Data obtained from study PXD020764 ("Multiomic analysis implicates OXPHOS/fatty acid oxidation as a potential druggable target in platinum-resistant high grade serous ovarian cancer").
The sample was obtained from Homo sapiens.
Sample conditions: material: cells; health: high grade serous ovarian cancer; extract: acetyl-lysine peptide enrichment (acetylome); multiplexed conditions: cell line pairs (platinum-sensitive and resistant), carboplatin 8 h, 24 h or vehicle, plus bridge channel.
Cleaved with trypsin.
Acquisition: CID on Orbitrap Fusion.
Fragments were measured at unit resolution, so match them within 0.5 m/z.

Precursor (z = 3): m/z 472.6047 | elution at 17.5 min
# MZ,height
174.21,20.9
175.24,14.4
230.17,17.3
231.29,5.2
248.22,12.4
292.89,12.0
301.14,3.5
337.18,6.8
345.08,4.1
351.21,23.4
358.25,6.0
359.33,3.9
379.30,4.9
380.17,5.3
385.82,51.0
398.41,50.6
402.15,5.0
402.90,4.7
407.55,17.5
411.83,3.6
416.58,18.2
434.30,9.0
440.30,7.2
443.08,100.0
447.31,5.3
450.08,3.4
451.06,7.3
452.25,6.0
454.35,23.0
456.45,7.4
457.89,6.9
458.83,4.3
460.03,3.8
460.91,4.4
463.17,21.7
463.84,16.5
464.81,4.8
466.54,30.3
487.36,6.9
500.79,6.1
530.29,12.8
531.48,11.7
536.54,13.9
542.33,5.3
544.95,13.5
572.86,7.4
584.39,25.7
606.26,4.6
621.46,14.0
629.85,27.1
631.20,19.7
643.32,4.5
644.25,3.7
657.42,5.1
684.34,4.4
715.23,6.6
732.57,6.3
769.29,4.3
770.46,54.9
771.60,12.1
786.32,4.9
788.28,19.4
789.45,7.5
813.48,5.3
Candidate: [+229.1629]-RVSEMPAAK[+42.0106]R - 0.99
Calculated mass: 1414.7918 Da
Precursor mass error: +0.4 ppm
Bond coverage: 6 of 9
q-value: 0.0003
Species: Homo sapiens
Precursor neutral mass: 1414.792 Da
Fragment annotation: 398.41: y3-H2O, 466.54: y8++, 584.39: y5, 351.21: b4++, 621.46: b9++, 536.54: b8++, 292.89: y5++, 487.36: y4